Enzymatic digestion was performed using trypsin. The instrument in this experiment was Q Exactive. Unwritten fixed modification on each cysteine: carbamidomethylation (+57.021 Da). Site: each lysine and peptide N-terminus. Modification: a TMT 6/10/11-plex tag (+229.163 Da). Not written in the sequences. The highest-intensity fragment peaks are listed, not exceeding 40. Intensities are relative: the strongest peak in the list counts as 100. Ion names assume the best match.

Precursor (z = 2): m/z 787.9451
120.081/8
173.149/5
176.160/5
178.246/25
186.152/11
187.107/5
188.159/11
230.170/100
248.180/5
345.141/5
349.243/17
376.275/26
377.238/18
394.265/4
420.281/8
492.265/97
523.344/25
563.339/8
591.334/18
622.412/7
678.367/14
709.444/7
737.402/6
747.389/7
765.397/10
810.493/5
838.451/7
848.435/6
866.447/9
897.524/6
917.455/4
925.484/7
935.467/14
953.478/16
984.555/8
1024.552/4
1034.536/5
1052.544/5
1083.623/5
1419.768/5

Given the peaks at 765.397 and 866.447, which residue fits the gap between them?
They sit 101.050 apart, and that matches threonine (T) (residue mass 101.048).

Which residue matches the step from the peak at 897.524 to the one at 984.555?
The peaks are 87.031 apart, matching serine (S) with residue mass 87.032.

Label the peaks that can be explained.
230.170 is whole tag; 492.265 is b2; 376.275 is y1; 523.344 is y2; 591.334 is b3; 377.238 is b1; 349.243 is a1; 953.478 is b7; 935.467 is b7-H2O; 678.367 is b4; 765.397 is b5; 866.447 is b6; 984.555 is y7; 563.339 is a3; 120.081 is F immonium; 838.451 is a6; 925.484 is a7; 747.389 is b5-H2O; 709.444 is y4; 622.412 is y3; 848.435 is b6-H2O; 737.402 is a5; 897.524 is y6; 1034.536 is b8-H2O; 1083.623 is y8; 810.493 is y5; 1052.544 is b8; 187.107 is int VS; 1024.552 is a8

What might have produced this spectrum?
FDVSSTSVFK, probability 99%

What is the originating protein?
Protein Niban 2 (NIBAN2, Q96TA1), residues 421 to 430.

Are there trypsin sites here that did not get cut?
No, none.

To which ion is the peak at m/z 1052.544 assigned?
m/z 1052.544 corresponds to b8, i.e. the first 8 residues (FDVSSTSV), charge 1+.